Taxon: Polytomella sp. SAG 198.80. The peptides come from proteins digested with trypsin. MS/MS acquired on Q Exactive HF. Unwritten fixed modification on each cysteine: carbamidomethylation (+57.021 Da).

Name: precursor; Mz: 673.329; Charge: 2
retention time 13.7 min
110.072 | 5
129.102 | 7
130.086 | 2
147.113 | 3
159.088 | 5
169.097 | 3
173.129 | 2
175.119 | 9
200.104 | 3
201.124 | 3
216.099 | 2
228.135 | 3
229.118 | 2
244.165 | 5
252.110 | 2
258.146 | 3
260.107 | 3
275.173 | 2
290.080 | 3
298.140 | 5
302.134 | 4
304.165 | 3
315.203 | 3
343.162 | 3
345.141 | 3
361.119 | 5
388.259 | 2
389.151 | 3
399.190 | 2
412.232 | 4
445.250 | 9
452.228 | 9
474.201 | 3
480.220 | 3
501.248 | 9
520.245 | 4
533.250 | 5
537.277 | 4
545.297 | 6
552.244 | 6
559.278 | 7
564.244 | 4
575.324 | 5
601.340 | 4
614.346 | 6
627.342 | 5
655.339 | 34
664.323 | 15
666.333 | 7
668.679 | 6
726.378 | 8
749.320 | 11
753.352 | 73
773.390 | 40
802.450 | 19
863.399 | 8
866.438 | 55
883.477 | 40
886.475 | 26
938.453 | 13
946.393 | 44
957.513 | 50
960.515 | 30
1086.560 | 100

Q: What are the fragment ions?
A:
110.072	imm. H
175.119	y1
201.124	a2
216.099	internal-ASG
229.118	b2
343.162	b3
345.141	internal-EASG
452.228	a4
480.220	b4
520.245	y5-NH3
537.277	y5
559.278	y10²⁺
664.323	prec-H2O²⁺
753.352	y7
863.399	b8-NH3
866.438	y8

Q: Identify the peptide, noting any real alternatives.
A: LDNHISEASGFR (prob. 99%)

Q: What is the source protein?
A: MI domain-containing protein (PPAR00522_LOCUS18291, A0A7S0VHJ9, Polytomella parva), residues 35 to 46.

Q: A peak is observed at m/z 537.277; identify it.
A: The signal at m/z 537.277 is annotated y5: the last 5 residues (ASGFR), charge 1+.